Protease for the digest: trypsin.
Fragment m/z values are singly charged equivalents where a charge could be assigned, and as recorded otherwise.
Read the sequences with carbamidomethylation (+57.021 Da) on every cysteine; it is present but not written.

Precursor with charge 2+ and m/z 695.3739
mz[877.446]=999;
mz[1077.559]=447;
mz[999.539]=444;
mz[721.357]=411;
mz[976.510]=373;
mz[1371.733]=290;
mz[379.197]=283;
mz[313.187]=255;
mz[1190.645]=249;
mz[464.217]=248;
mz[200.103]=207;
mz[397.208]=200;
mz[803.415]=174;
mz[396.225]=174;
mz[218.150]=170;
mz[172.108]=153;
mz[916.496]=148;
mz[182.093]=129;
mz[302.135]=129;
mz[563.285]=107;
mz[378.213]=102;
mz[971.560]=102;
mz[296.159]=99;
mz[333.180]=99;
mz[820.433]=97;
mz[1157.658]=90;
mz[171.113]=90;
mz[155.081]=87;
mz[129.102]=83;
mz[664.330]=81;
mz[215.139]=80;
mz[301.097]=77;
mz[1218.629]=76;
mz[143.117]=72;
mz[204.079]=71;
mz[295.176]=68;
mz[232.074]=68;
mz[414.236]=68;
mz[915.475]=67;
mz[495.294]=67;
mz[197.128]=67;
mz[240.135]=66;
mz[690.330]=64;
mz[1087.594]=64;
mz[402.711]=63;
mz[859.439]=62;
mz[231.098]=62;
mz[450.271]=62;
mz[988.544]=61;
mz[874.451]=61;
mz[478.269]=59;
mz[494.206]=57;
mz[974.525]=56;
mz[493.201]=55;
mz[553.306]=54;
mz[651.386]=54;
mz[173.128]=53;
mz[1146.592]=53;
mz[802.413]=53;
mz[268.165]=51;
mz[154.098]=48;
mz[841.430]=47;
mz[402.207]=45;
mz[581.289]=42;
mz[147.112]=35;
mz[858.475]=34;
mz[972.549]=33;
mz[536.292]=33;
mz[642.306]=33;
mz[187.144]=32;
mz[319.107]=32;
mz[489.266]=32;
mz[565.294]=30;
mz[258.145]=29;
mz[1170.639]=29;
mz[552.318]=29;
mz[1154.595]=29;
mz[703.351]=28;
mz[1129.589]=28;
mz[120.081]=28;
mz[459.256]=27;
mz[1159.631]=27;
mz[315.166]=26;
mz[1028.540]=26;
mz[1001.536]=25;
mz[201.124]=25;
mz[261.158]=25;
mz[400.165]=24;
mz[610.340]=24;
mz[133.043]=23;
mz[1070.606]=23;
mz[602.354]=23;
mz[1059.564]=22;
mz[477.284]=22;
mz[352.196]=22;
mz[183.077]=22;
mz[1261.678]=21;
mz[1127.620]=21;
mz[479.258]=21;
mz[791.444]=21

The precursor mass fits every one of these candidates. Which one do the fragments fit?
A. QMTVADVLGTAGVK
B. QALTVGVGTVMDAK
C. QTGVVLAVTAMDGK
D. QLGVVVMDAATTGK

It's B: QALTVGVGTVMDAK. Totals of matched b and y ions: 3 for A, 16 for B, 4 for C and 2 for D.

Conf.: very strong
Labelled peaks: 129.10 -> y1-H2O, 147.11 -> y1, 172.11 -> a2, 182.09 -> b2-H2O, 183.08 -> b2-NH3, 187.14 -> internal-LT-CO, 197.13 -> internal-LT-H2O, 200.10 -> b2, 201.12 -> y2-NH3, 215.14 -> internal-LT, 218.15 -> y2, 240.14 -> internal-TVG-H2O, 258.15 -> internal-TVG, 295.18 -> b3-H2O, 296.16 -> b3-NH3, 313.19 -> b3, 315.17 -> y3-H2O, 333.18 -> y3, 396.23 -> b4-H2O, 397.21 -> b4-NH3, 402.21 -> y8-NH3++, 414.24 -> b4, 464.22 -> y4, 495.29 -> b5-H2O, 552.32 -> b6-H2O, 553.31 -> b6-NH3, 563.29 -> y5, 651.39 -> b7-H2O, 664.33 -> y6, 703.35 -> y7-H2O, 721.36 -> y7, 802.41 -> y8-H2O, 820.43 -> y8, 859.44 -> y9-H2O, 877.45 -> y9, 976.51 -> y10, 1059.56 -> y11-H2O, 1077.56 -> y11, 1154.60 -> b12-H2O, 1190.65 -> y12, 1261.68 -> y13